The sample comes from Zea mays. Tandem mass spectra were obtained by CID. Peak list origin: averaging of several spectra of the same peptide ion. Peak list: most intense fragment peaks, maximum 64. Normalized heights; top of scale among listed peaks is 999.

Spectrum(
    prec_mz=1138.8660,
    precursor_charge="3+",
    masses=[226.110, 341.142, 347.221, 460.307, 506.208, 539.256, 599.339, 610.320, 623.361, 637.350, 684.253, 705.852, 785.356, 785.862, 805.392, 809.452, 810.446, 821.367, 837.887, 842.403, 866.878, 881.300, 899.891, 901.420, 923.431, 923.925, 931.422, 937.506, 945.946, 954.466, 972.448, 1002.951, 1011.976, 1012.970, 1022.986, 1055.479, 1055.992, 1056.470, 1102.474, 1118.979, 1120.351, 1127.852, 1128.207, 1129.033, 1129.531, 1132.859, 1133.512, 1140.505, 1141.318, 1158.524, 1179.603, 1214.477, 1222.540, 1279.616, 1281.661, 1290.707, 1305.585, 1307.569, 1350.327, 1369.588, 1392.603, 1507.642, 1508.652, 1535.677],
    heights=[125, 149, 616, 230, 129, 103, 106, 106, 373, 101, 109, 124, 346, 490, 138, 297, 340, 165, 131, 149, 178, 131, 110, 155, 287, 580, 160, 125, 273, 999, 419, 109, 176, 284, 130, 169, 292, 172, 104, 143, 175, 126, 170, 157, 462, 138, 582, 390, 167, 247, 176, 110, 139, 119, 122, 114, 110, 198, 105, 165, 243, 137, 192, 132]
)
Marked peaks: 341.142 [int. DPQ] | 347.221 [y3] | 460.307 [y4] | 623.361 [y5] | 785.356 [y12²⁺] | 785.862 [y12²⁺ iso1] | 809.452 [y6] | 937.506 [y7] | 945.946 [y15-NH3²⁺] | 954.466 [y15²⁺] | 972.448 [b9] | 1002.951 [y16-H2O²⁺] | 1011.976 [y16²⁺] | 1055.479 [y17²⁺] | 1055.992 [y17²⁺ iso1] | 1129.033 [y18²⁺] | 1132.859 [prec-H2O³⁺] | 1140.505 [b10-H2O] | 1158.524 [b10] | 1179.603 [y9] | 1305.585 [b11] | 1392.603 [b12] | 1507.642 [b13] | 1508.652 [b13 iso1] | 1535.677 [y25-NH3²⁺]
First choice: TPEVTVDETWFSDPQIC[Carbamidomethyl]ETNQQWYILSK 0.90
Modified residues: carbamidomethylation on C17; Order not shown by the fragments: T1-T9, P14-I16, C17-T19, N20-Q21, L26-K28